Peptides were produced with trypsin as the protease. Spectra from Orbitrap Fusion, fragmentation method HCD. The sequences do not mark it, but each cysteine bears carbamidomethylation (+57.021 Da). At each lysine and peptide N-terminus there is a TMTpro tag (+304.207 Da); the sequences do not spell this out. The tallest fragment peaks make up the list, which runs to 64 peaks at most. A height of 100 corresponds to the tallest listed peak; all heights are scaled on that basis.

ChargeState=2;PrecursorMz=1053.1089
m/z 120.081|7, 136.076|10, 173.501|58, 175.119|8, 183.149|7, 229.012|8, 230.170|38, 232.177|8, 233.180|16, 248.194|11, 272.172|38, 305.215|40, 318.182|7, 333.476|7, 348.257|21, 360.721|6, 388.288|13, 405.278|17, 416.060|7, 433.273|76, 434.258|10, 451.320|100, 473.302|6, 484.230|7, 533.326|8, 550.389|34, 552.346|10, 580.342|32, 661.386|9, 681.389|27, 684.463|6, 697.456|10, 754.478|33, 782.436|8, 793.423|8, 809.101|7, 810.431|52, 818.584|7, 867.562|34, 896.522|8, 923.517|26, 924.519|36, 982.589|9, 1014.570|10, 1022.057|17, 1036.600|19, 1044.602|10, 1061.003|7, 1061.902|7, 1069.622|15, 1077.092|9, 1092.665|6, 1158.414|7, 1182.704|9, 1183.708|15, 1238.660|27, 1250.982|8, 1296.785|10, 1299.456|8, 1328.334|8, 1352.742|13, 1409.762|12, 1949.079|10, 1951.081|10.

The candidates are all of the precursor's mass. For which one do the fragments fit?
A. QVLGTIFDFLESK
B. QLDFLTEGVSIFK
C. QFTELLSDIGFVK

C (QFTELLSDIGFVK). The counts of b and y ions that match are 2 for A, 3 for B and 15 for C.

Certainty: 0.99
Fragment assignments: {"120.081": "imm. F", "305.215": "whole tag", "318.182": "int(IGF)", "405.278": "a1", "433.273": "b1", "451.320": "y1", "550.389": "y2", "552.346": "a2", "580.342": "b2", "681.389": "b3", "697.456": "y3", "754.478": "y4", "782.436": "a4", "810.431": "b4", "867.562": "y5", "923.517": "b5", "982.589": "y6", "1036.600": "b6", "1044.602": "precursor-NH3^2+", "1069.622": "y7", "1182.704": "y8", "1238.660": "b8"}